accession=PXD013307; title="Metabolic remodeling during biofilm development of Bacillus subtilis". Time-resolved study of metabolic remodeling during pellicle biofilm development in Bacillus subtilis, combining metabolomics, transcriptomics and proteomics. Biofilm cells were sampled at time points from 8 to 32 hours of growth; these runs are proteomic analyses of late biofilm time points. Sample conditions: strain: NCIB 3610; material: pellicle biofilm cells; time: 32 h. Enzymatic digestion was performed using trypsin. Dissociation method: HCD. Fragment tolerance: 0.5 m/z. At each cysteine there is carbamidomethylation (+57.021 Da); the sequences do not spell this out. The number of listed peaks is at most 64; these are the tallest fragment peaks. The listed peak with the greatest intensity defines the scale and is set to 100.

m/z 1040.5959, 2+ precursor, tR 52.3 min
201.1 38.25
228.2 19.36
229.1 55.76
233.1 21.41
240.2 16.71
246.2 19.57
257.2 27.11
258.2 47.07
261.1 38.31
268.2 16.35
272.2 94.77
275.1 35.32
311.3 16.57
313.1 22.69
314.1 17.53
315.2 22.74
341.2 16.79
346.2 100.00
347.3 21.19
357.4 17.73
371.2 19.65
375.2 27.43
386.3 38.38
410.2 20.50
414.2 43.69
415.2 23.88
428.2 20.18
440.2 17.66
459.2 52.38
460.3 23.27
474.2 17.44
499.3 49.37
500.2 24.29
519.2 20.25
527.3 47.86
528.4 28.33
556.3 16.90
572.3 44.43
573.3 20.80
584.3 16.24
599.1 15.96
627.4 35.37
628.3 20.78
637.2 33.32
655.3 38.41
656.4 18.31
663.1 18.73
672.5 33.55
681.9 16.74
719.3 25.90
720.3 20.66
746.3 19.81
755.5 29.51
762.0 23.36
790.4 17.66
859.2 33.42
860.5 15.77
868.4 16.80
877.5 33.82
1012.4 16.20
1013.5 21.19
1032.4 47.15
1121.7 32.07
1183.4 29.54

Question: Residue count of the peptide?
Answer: It has 21 residues.

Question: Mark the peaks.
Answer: y2 = 275.1; y3 = 346.2; y4 = 459.2; y5 = 572.3; y6 = 719.3; y7 = 790.4; b2 = 228.2; b3 = 315.2; b4 = 414.2; b5 = 527.3; b6 = 584.3; b7 = 655.3; y2-H2O = 257.2; a5 = 499.3; a6 = 556.3; a7 = 627.4; y5 isotope = 573.3; b7 isotope = 656.4

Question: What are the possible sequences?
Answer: KVSVIGAGFTGATTAFLIAQK, probability 99%

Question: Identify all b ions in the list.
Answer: b2, b3, b4, b5, b6 and b7.